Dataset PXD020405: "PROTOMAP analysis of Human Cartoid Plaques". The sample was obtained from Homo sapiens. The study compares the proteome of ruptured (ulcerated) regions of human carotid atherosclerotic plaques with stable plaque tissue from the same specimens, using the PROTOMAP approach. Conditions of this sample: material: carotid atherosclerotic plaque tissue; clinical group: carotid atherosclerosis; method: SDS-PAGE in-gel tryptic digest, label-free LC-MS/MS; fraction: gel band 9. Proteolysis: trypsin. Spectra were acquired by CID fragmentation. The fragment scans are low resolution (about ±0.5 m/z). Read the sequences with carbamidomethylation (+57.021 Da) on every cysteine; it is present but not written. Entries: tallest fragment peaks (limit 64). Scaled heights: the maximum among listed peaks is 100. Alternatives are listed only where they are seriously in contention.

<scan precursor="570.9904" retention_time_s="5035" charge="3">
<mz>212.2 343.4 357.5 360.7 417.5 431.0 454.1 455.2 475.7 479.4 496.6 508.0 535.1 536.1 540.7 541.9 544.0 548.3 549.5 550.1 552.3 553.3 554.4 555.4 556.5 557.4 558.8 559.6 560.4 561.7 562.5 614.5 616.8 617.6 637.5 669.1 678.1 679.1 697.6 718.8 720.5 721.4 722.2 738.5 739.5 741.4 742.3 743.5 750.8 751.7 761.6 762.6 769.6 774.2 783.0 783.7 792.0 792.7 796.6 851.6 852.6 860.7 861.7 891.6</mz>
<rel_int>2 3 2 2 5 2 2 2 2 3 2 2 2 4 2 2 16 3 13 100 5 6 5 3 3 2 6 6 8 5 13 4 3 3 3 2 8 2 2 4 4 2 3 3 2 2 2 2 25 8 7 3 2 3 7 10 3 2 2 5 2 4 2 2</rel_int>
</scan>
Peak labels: 357.5 (y3); 479.4 (b5); 549.5 (b11(2+) or b6-17); 614.5 (y5); 637.5 (b7); 678.1 (b13(2+)); 720.5 (b8-18); 722.2 (y13(2+)); 738.5 (b8); 739.5 (b8+i); 750.8 (y14(2+)); 761.6 (y6); 762.6 (y6+i); 851.6 (b9); 852.6 (b9+i); 860.7 (y7); 861.7 (y7+i)
Top hit: QT[Dehydrated]GPISATLVM[Oxidation]TRPIK
Match probability: 80%
Other candidates: something else [20%]
Measured neutral mass: 1709.949 Da